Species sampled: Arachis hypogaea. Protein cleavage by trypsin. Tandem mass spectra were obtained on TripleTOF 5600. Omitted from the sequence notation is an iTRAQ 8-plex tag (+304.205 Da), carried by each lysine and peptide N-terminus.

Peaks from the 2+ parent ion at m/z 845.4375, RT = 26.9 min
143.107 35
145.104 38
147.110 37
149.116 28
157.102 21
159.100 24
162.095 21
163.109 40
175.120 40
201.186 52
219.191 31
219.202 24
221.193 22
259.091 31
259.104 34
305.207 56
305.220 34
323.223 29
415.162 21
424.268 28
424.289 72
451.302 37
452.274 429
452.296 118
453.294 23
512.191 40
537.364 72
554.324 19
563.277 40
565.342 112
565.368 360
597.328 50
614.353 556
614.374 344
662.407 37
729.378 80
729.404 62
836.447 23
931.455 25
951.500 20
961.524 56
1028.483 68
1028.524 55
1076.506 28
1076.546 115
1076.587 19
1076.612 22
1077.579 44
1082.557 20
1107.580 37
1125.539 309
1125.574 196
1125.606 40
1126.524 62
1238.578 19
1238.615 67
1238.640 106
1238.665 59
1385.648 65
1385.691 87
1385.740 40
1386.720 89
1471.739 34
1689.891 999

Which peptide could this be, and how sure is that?
FLPPSDDPATGLR, probability 0.99

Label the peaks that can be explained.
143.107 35 unassigned
145.104 38 unassigned
147.110 37 unassigned
149.116 28 unassigned
157.102 21 unassigned
159.100 24 unassigned
162.095 21 unassigned
163.109 40 unassigned
175.120 40 y1
201.186 52 unassigned
219.191 31 unassigned
219.202 24 unassigned
221.193 22 unassigned
259.091 31 unassigned
259.104 34 unassigned
305.207 56 tag ion
305.220 34 unassigned
323.223 29 unassigned
415.162 21 unassigned
424.268 28 unassigned
424.289 72 a1
451.302 37 unassigned
452.274 429 b1
452.296 118 unassigned
453.294 23 unassigned
512.191 40 PPSDD internal
537.364 72 a2
554.324 19 unassigned
563.277 40 y11²⁺
565.342 112 unassigned
565.368 360 b2
597.328 50 y6-NH3
614.353 556 y6
614.374 344 unassigned
662.407 37 b3
729.378 80 y7
729.404 62 unassigned
836.447 23 prec-H2O²⁺
931.455 25 y9
951.500 20 unassigned
961.524 56 b6
1028.483 68 y10
1028.524 55 unassigned
1076.506 28 unassigned
1076.546 115 b7
1076.587 19 unassigned
1076.612 22 unassigned
1077.579 44 unassigned
1082.557 20 unassigned
1107.580 37 unassigned
1125.539 309 y11
1125.574 196 unassigned
1125.606 40 unassigned
1126.524 62 unassigned
1238.578 19 unassigned
1238.615 67 unassigned
1238.640 106 y12
1238.665 59 unassigned
1385.648 65 unassigned
1385.691 87 unassigned
1385.740 40 unassigned
1386.720 89 unassigned
1471.739 34 unassigned
1689.891 999 prec

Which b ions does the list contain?
b1, b2, b3, b6 and b7.

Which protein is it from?
Alpha/beta hydrolase fold-3 domain-containing protein (Ahy_B10g103163, A0A444X3C5), residues 35 to 47.

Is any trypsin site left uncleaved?
None.